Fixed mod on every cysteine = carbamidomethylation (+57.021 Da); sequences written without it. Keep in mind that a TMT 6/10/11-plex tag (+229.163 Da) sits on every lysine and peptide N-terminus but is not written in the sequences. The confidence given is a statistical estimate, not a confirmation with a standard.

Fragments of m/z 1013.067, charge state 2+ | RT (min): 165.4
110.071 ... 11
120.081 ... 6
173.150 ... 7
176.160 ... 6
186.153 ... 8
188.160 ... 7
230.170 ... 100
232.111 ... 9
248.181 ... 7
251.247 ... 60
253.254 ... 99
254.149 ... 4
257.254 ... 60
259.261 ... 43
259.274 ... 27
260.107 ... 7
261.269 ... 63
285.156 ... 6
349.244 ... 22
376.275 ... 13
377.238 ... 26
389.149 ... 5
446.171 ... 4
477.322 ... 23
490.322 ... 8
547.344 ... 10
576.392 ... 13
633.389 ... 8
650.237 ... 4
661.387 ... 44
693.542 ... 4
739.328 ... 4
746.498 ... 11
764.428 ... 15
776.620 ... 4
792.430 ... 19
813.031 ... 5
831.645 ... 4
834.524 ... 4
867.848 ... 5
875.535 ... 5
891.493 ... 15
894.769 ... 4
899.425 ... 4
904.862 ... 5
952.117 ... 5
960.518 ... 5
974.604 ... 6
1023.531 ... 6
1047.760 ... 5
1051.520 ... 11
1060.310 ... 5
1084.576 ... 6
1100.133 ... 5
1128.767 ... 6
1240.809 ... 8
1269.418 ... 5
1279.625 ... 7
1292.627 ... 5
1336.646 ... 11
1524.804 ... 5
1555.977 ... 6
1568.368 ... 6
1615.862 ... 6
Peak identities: 376.275 [y1 +K], 477.322 [y2 +T], 576.392 [y3 +V], 746.498 [y5 +GI], 875.535 [y6 +E], 974.604 [y7 +V], 377.238 [b1 +F], 490.322 [b2 +L], 547.344 [b3 +G], 661.387 [b4 +N], 792.430 [b5 +M], 891.493 [b6 +V], 1051.520 [b7 +C], 1279.625 [b9 +VE], 1336.646 [b10 +G], 349.244 [a1], 633.389 [a4], 764.428 [a5], 1023.531 [a7], 285.156 [int. LGN], 389.149 [int. CVE], 446.171 [int. CVEG], 120.081 [F immonium], 230.170 [intact tag]
Call: FLGNMVCVEGIVTK
Assignment confidence: almost certain, 99%
PTMs: only the fixed ones; Formula: C85[13C]8H155N19[15N]2O24S2; Calculated monoisotopic mass: 2024.1204 Da; Explained intensity: 42%; Backbone bonds with an ion: 13 of 13; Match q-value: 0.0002; Neutral mass: 2024.119 Da; Order not fixed by the main ion series: none

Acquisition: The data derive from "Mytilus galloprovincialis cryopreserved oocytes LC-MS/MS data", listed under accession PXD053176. The sample was prepared from Mytilus galloprovincialis. Sample conditions: material: oocytes; multiplexed conditions: seawater control, DMSO 1.5 M, ethylene glycol 1.5 M, each cryoprotectant with flash freezing or monitored slow freezing; fraction: 7. The proteins underwent trypsin digestion. Run on LTQ Orbitrap Elite.